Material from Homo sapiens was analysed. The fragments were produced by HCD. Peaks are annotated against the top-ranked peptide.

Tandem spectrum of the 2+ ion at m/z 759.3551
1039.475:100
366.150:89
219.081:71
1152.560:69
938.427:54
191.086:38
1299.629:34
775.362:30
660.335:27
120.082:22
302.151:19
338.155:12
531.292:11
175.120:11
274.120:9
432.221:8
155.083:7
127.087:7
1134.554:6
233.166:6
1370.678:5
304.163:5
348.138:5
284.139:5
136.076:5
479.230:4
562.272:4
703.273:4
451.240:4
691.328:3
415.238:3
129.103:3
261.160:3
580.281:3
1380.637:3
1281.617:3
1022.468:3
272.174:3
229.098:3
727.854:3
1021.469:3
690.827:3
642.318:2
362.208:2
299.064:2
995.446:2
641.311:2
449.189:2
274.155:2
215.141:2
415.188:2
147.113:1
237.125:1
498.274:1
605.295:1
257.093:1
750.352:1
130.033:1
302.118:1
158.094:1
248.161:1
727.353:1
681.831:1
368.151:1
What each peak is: {"F immonium": 120.082, "Y immonium": 136.076, "b(2)-CH4SO+": 155.083, "y(1)-NH3+": 158.094, "y(1)+": 175.120, "a(2)+": 191.086, "int(LT)": 215.141, "b(2)+": 219.081, "int(FL-CO)": 233.166, "int(FL)": 261.160, "b(3)-CH4SO+": 302.151, "y(2)+": 304.163, "a(3)+": 338.155, "b(3)-H2O+": 348.138, "int(FLT)": 362.208, "b(3)+": 366.150, "b(4)-CH4SO+": 415.238, "y(3)+": 432.221, "a(4)+": 451.240, "b(4)+": 479.230, "y(4)+": 531.292, "b(5)-H2O+": 562.272, "b(5)+": 580.281, "y(10)-H2O++": 641.311, "y(5)-H2O+": 642.318, "y(5)+": 660.335, "p-CH4SO++": 727.353, "p-H2O++": 750.352, "y(6)+": 775.362, "y(7)+": 938.427, "y(8)-H2O+": 1021.469, "y(8)-H2O+ 13C": 1022.468, "y(8)+": 1039.475, "y(9)-H2O+": 1134.554, "y(9)+": 1152.560, "y(10)-H2O+": 1281.617, "y(10)+": 1299.629, "y(11)+": 1370.678}
Best hit: M(ox)AFLTYDEVQER
Match confidence: 0.99
Mass error: +5.8 ppm | Share of listed intensity explained: 91% | Backbone bonds with an ion: 11 of 11 | Order not shown by the fragments: none